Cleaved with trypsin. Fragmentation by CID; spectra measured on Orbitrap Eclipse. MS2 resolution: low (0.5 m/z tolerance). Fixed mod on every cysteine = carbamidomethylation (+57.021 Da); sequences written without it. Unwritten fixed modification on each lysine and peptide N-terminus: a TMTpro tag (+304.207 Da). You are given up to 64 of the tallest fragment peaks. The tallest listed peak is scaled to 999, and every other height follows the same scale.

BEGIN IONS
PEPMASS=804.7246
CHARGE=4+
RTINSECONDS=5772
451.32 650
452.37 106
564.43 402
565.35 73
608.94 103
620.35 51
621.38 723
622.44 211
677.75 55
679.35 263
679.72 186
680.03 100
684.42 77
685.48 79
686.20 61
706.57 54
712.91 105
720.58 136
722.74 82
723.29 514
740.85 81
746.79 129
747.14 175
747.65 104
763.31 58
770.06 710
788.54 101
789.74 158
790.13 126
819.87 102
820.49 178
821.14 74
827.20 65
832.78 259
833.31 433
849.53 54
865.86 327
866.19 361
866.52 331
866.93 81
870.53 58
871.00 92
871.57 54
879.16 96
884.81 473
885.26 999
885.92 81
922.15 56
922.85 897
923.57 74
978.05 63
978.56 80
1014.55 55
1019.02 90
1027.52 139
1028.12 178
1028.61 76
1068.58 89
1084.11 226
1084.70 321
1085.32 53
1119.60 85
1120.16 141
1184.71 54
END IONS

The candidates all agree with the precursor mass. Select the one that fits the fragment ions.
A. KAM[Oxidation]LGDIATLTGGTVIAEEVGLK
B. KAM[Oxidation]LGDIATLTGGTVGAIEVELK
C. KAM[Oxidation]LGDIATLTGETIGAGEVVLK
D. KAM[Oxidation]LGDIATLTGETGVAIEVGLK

Selected: A, KAM[Oxidation]LGDIATLTGGTVIAEEVGLK. Matches (b and y ions) = 17 for A, 11 for B, 10 for C and 13 for D.

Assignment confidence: 99%
Identified fragments: 621.38 y3 | 451.32 y1 | 564.43 y2 | 1084.11 b16++ | 622.44 y3 iso1 | 789.74 y13++ | 1027.52 b15++ | 720.58 y4 | 452.37 y1 iso1 | 712.91 b8++ | 871.00 b11++ | 1068.58 b4 | 1119.60 b17++ | 978.56 y6 | 565.35 y2 iso1 | 978.05 b14++ | 849.53 y5